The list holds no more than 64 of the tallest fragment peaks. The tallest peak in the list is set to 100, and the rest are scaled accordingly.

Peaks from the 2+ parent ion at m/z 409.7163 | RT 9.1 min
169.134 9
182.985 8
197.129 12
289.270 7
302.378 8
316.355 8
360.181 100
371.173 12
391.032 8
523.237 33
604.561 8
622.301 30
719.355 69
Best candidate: VPVC[+71.0371]MAK
Probability: 70%
Explained peaks:
523.237	y4
622.301	y5
719.355	y6
360.181	y6^2
197.129	b2
169.134	a2
371.173	internal PVC[+71.0371]

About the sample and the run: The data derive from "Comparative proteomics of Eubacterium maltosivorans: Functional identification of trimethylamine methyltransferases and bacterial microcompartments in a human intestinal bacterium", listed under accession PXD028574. The sample comes from Eubacterium maltosivorans. Recorded for this sample: material: cells; medium: basal medium with 2.5 g/L peptone and 2.5 g/L yeast extract; treatment: choline; dose: 20 mM; time: late exponential phase. Protease used: trypsin. Acquired on Orbitrap Exploris 480 with HCD.